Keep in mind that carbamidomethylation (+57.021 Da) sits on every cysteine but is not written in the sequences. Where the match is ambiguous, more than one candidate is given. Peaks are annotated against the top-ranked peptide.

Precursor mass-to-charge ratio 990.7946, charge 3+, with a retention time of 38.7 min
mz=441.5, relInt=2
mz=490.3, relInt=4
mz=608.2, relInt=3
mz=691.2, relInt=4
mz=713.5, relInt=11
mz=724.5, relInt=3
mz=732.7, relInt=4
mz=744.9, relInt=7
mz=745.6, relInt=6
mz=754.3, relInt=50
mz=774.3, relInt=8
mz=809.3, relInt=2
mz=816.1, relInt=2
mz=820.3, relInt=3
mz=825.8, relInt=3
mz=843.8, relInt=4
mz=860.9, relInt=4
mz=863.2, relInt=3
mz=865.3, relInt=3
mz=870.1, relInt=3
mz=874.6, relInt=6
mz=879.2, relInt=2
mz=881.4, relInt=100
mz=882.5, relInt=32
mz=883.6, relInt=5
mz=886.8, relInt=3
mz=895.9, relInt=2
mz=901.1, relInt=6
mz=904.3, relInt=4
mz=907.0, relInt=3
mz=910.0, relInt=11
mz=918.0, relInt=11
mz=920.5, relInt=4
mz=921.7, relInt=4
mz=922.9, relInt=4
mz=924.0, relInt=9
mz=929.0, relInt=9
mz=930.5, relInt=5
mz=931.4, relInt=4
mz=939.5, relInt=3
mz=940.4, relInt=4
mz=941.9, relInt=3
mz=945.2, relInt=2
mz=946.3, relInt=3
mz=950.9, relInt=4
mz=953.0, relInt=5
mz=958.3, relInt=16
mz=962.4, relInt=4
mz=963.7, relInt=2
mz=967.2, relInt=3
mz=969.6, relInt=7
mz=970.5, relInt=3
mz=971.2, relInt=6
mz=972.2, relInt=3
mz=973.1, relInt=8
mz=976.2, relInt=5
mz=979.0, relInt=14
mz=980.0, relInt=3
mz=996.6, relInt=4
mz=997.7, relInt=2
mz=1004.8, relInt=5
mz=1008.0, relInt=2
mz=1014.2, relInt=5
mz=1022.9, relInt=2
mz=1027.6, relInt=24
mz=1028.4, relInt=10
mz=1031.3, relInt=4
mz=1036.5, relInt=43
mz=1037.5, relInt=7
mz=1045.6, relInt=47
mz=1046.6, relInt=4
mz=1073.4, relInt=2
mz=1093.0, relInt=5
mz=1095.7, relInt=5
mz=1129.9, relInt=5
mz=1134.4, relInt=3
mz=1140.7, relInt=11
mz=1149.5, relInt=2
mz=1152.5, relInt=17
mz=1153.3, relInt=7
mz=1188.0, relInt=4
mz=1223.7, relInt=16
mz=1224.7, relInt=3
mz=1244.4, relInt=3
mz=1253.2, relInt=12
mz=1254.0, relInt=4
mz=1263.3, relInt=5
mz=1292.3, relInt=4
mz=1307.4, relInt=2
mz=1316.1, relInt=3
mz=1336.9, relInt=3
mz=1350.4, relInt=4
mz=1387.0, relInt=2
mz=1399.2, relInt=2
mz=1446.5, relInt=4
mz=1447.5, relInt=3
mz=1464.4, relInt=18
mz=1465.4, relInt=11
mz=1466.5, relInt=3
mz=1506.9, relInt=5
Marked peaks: 881.4 -> y9; 754.3 -> y16(2+); 1045.6 -> b21(2+); 1036.5 -> b21-H2O(2+); 882.5 -> y9 isotope; 1464.4 -> b14; 1152.5 -> y12; 958.3 -> precursor-H3PO4(3+); 1223.7 -> y13; 1253.2 -> y26(2+); 910.0 -> b18(2+); 713.5 -> y7; 1140.7 -> y24(2+); 1465.4 -> b14 isotope; 924.0 -> y28(3+); 1095.7 -> y11; 996.6 -> b21-H3PO4(2+); 860.9 -> b18-H3PO4(2+); 691.2 -> b6; 1224.7 -> y13 isotope
Candidates, best first: {"NSPS[Phospho]PKPM[Oxidation]GTAQGDPGEAGTLPAPEAAGIR": "45%", "NS[Phospho]PSPKPM[Oxidation]GTAQGDPGEAGTLPAPEAAGIR": "45%"}
From protein: Actin-like protein 7B (Actl7b, Q9QY83); Organism: Mus musculus; Observed mass: 2969.362 Da

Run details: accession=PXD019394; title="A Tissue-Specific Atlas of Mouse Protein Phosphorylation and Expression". The sample comes from Mus musculus. Sample conditions: run type: fraction series; material: testis; extract: phosphopeptides, SCX-IMAC enrichment; fraction: 6. Cleaved with trypsin. Acquisition details: instrument LTQ Orbitrap, fragmentation CID. Low-resolution MS/MS; allow 0.5 m/z on fragment masses.